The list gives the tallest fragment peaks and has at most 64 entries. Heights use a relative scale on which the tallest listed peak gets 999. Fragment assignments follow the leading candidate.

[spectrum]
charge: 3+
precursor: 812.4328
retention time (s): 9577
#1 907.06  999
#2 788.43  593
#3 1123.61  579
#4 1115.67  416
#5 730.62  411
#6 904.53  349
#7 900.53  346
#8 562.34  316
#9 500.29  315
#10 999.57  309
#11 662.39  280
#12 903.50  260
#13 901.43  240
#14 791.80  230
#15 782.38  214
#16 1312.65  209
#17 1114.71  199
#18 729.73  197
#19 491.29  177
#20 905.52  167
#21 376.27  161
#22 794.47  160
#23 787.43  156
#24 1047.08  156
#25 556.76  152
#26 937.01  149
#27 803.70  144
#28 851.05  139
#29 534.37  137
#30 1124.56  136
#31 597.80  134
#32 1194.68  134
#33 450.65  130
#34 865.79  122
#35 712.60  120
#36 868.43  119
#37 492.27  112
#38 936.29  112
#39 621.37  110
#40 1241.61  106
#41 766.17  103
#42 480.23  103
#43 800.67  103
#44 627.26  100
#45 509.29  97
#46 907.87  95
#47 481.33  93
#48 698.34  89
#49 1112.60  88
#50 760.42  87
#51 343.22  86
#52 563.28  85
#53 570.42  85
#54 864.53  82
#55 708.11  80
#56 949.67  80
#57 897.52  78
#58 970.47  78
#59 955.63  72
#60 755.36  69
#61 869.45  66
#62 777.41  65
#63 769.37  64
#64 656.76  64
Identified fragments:
m/z 343.22: y_3 +PAR
m/z 480.23: y_4 +H
m/z 627.26: y_5 +F
m/z 698.34: y_6 +A
m/z 868.43: y_8 +GL
m/z 955.63: y_9 +S
m/z 1123.61: y_11 +PA
m/z 562.34: y_11 2+
m/z 1194.68: y_12 +A
m/z 597.80: y_12 2+
m/z 662.39: y_13 2+ +E
m/z 787.43: b_5
m/z 900.53: b_6 +I
m/z 999.57: b_7 +V
m/z 500.29: b_7 2+
m/z 1112.60: b_8 +L
m/z 1241.61: b_9 +E
m/z 1312.65: b_10 +A
m/z 656.76: b_10 2+
m/z 1047.08: b_18 2+
m/z 794.47: y_7-NH3
m/z 769.37: b_5-H2O
m/z 901.43: b_6 iso1
m/z 1124.56: y_11 iso1
What it could be:
1. (+229.16)-DTPEDIVLEAPASGLAFHPAR - 99%
Modifications: a TMT 6/10/11-plex tag on the N-terminus
Theoretical neutral mass: 2434.2695 Da
Error: +2.9 ppm
Bonds covered: 12 of 20
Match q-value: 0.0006
Protein match: WD repeat-containing protein 55 (WDR55, Q9H6Y2)
Position in protein: 30-50
Order not shown by the fragments: D1-D5, P11-A12, G14-L15, P19-R21

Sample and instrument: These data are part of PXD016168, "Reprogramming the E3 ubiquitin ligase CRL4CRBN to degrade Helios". Origin (species): Homo sapiens. Sample conditions: run type: fraction series; strain: Jurkat; material: cells; health: T-cell acute lymphoblastic leukemia cell line; time: 4 hours; tmt channels: vehicle (DMSO) x3, ALV1 1 µM, ALV2 1 µM; fraction: 7. The proteins underwent trypsin digestion. The instrument was Orbitrap Fusion Lumos, and the fragmentation method was CID. Fragments were measured at unit resolution, so match them within 0.5 m/z.